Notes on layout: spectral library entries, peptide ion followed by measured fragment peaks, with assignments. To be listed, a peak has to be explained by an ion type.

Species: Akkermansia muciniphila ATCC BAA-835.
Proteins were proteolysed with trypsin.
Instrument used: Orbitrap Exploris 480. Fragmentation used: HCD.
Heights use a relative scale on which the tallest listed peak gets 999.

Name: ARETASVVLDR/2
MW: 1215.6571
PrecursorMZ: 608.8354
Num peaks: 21
112.087 72 R-NH3 immonium
158.092 81 y1-NH3
175.119 999 y1
211.119 258 b2-NH3
228.145 110 b2
273.120 119 y2-NH3
340.160 65 b3-NH3
386.201 129 y3-NH3
403.228 68 y3
502.299 101 y4
564.804 139 y10-NH3 2+
599.832 218 precursor-H2O 2+
688.396 204 y6
715.373 220 b7
759.439 173 y7
814.440 273 b8
860.485 247 y8
927.532 158 b9
971.517 72 y9-H2O
989.525 387 y9
1042.553 854 b10
Probability: 99%

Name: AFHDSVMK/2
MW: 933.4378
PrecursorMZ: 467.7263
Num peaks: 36
101.107 20 K immonium
104.053 204 M immonium
110.071 348 H immonium
120.081 449 F immonium
129.102 300 y1-H2O
130.086 284 y1-NH3
147.113 397 y1
191.118 456 a2
219.112 64 b2
253.093 142 int. HD
260.144 25 y2-H2O
278.153 222 y2
284.124 46 int. DSV-H2O
285.135 80 int. FH
302.134 41 int. DSV
322.116 32 int. HDS-H2O
338.161 86 b3-H2O
340.125 75 int. HDS
356.172 125 b3
358.673 999 y6 2+
377.222 33 y3
400.162 27 int. FHD
432.207 309 y7 2+
439.193 230 int. HDSV
464.254 167 y4
471.199 106 b4
530.236 21 a5
540.219 98 b5-H2O
558.230 136 b5
579.280 384 y5
639.290 234 b6-H2O
657.297 210 b6
698.328 46 y6-H2O
716.338 538 y6
788.339 37 b7
863.408 43 y7
Probability: 99%

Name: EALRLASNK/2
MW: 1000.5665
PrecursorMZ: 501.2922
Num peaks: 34
102.055 74 a1
129.102 999 y1-H2O
130.086 215 y1-NH3
147.113 360 y1
173.092 133 a2
183.076 49 b2-H2O
201.087 91 b2
244.130 98 y2-NH3
261.156 123 y2
331.161 39 y3-NH3
348.187 111 y3
401.254 56 y7 2+
419.224 71 y4
436.768 184 y8 2+
452.260 113 b4-H2O
470.271 140 b4
492.285 677 precursor-H2O 2+
532.309 63 y5
565.349 66 b5-H2O
583.355 69 b5
626.396 104 a6
636.383 201 b6-H2O
654.393 290 b6
671.387 70 y6-NH3
688.410 82 y6
713.431 97 a7
723.416 206 b7-H2O
741.426 342 b7
784.468 157 y7-NH3
801.495 120 y7
827.471 117 a8
837.464 139 b8-H2O
838.444 243 b8-NH3
855.470 564 b8
Probability: 99%

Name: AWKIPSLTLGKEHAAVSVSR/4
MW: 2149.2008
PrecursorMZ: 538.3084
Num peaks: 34
110.071 70 H immonium
159.091 65 W immonium
175.119 73 y1
186.124 74 int. GK
230.129 298 a2
258.123 241 b2
262.151 63 y2
361.217 63 y3
386.219 91 b3
399.226 61 int. PSLT
413.731 140 y8 2+
428.263 76 int. WKI
448.251 488 y4
478.251 70 y9 2+
499.304 309 b4
547.319 416 y5
551.309 505 y16 3+
570.809 804 y11 2+
589.005 117 y17 3+
618.361 460 y6
627.351 559 y12 2+
631.706 68 y18 3+
632.036 94 y18 3+ isotope
665.379 90 b6-H2O
677.875 664 y13 2+
683.388 188 b6
689.394 329 y7
777.933 191 y15 2+
796.473 99 b7
808.448 64 y8-H2O
817.454 99 y16-H2O 2+
826.458 999 y8
955.495 150 y9
1140.610 95 y11
Probability: 99%

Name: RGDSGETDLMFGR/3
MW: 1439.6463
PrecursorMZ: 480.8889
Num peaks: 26
102.055 160 E immonium
104.053 214 M immonium
120.081 82 F immonium
158.092 63 y1-NH3
175.119 166 y1
215.114 66 y2-NH3
217.081 112 int. TD
232.140 149 y2
329.154 124 b3
343.148 88 b7-H2O 2+
352.153 45 b7 2+
362.182 96 y3-NH3
379.208 786 y3
400.661 61 b8-H2O 2+
416.188 87 b4
473.209 404 b5
510.249 999 y4
574.257 186 a6
602.252 569 b6
623.334 395 y5
703.300 85 b7
738.359 283 y6
800.315 142 b8-H2O
818.327 903 b8
839.408 91 y7
931.411 140 b9
Probability: 99%

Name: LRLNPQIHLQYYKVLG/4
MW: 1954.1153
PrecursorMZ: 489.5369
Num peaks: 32
101.071 44 Q immonium
110.071 127 H immonium
136.076 249 Y immonium
189.123 162 y2
213.160 52 int. VL
226.119 102 int. PQ
249.164 66 b4 2+
251.150 117 int. IH
253.165 165 b2-NH3
270.192 150 b2
292.163 73 int. YK
297.689 77 b5 2+
355.282 45 a3
383.275 144 b3
416.287 101 y4
469.327 144 a4
476.260 87 int. PQIH
480.292 142 b4-NH3
486.795 91 b8 2+
486.941 257 y12 3+
497.319 999 b4
543.329 58 b9 2+
554.297 68 int. YYKV
560.810 93 y9 2+
589.344 45 int. PQIHL
607.363 107 b10 2+
617.356 106 y10 2+
680.379 55 b11-NH3 2+
688.893 73 b11 2+
742.414 70 y6
770.424 57 b12 2+
983.558 46 y8
Probability: 99%